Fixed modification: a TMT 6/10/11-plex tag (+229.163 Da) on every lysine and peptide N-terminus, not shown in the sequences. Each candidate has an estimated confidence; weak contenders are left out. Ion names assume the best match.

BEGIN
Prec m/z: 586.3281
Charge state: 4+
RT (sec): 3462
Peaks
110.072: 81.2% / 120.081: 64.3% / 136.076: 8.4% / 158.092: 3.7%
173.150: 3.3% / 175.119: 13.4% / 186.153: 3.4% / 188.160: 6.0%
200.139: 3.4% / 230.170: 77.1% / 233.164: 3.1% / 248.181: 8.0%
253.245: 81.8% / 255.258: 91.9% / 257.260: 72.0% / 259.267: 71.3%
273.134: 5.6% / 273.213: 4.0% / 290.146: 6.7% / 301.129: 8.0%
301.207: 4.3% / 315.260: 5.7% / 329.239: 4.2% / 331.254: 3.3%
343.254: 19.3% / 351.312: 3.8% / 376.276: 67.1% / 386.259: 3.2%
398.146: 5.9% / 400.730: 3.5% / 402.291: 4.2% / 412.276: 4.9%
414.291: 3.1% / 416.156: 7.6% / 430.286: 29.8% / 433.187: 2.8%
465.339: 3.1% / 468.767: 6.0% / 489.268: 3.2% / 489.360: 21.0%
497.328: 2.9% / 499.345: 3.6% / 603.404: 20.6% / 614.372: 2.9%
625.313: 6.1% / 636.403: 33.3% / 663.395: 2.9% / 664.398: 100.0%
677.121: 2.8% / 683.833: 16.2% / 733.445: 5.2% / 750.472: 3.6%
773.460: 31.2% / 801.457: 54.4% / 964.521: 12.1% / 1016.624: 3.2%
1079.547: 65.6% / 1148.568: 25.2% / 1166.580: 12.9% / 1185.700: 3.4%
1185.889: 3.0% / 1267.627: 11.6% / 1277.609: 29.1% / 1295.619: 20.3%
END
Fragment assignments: {"H immonium": 110.072, "F immonium": 120.081, "Y immonium": 136.076, "whole tag": 230.170, "internal HY-CO": 273.134, "internal HY": 301.129, "a1": 315.260, "b1": 343.254, "y1": 376.276, "a2": 402.291, "b2-H2O": 412.276, "internal HYD": 416.156, "b2": 430.286, "y2": 489.360, "a3": 499.345, "y3": 603.404, "a4": 636.403, "b4": 664.398, "b10 2+": 683.833, "y4-NH3": 733.445, "y4": 750.472, "a5": 773.460, "b5": 801.457, "b6": 964.521, "b7": 1079.547, "b8-H2O": 1148.568, "b8": 1166.580, "a9": 1267.627, "b9-H2O": 1277.609, "b9": 1295.619}
Peptide call: LSPHHYDSEAILFNIK - 99%
Formula: C103[13C]8H170N24[15N]2O29
Precursor mass error: -0.1 ppm
Explained intensity: 66%
Bond coverage: 13 of 15
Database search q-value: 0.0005
Source protein: p54 protein (p54, O49927)
Protein's organism: Pisum sativum
Observed mass: 2341.283 Da
Peptide ends: one end was not made by the enzyme
Order not shown by the fragments: P3-H4

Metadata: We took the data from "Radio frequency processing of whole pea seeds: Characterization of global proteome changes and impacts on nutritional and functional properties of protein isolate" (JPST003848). Organism(s): Lathyrus oleraceus subsp. oleraceus. The sample: material: seed protein isolate. Digestion: trypsin. Instrument | Q Exactive.